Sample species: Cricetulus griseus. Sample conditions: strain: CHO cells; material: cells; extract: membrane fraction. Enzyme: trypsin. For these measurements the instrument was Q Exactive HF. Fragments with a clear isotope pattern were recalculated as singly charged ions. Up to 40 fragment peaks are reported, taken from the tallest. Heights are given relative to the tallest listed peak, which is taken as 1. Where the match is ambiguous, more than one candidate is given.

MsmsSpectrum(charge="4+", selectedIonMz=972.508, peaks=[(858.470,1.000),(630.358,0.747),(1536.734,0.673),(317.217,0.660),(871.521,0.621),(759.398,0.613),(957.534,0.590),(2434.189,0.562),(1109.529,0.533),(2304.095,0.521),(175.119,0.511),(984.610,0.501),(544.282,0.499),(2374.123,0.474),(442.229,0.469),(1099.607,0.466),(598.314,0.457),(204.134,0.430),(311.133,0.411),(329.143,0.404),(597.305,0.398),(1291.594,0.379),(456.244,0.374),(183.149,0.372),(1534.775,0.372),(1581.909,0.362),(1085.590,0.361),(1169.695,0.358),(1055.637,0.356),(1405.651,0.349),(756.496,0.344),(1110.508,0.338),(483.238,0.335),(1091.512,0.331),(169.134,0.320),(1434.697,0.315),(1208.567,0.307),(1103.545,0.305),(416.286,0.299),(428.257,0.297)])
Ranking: {"LFQHKNPEDPVEVPGGFLSDLNPASLQVVEGALVDR": "90%"}
PTMs: none; Monoisotopic mass: 3885.9901 Da; Matched intensity: 36%; Bond coverage: 10 of 35; Neutral mass: 3886.003 Da; Order not fixed by the main ion series: L1-D9, P10-E12, V13-P14, G15-N22, P23-L26, G31-D35
Marked peaks: 175.119 -> y(1), 456.244 -> internal-QVVE, 544.282 -> b(14)(3+), 630.358 -> y(6), 759.398 -> y(7), 858.470 -> y(8), 957.534 -> y(9), 1085.590 -> y(10), 1091.512 -> b(9)-H2O, 1109.529 -> b(9), 1434.697 -> b(12), 2434.189 -> b(22)